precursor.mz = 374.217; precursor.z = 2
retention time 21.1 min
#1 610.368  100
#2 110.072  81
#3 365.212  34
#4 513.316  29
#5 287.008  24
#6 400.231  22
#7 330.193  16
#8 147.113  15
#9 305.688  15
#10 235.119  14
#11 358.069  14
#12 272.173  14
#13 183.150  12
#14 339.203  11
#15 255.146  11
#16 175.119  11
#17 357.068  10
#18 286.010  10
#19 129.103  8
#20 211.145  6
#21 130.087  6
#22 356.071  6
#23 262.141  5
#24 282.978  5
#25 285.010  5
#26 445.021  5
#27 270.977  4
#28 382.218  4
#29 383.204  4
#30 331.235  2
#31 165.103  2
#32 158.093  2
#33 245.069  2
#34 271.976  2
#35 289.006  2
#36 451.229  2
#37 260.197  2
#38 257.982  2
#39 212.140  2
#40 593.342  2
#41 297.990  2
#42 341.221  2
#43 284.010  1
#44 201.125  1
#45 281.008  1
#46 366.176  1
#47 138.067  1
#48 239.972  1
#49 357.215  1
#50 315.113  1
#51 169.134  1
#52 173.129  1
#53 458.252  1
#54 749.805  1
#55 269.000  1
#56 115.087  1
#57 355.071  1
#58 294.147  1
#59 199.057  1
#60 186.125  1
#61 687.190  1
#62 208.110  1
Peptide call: HPLQPR (99%)
Theoretical neutral mass: 746.4188 Da
Bonds covered: 5 of 5
Measured neutral mass: 746.419 Da
Order taken from the database: none
Marked peaks: 110.072 imm. H, 158.093 y1-NH3, 175.119 y1, 183.150 internal-PL-CO, 211.145 internal-PL, 235.119 b2, 255.146 y2-NH3, 272.173 y2, 305.688 y5(2+), 330.193 b3-H2O, 339.203 internal-PLQ, 365.212 precursor-H2O(2+), 382.218 y3-H2O, 383.204 y3-NH3, 400.231 y3, 458.252 b4-H2O, 513.316 y4, 593.342 y5-NH3, 610.368 y5

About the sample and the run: Species sampled: Homo sapiens. The technique used to fragment the peptides was HCD.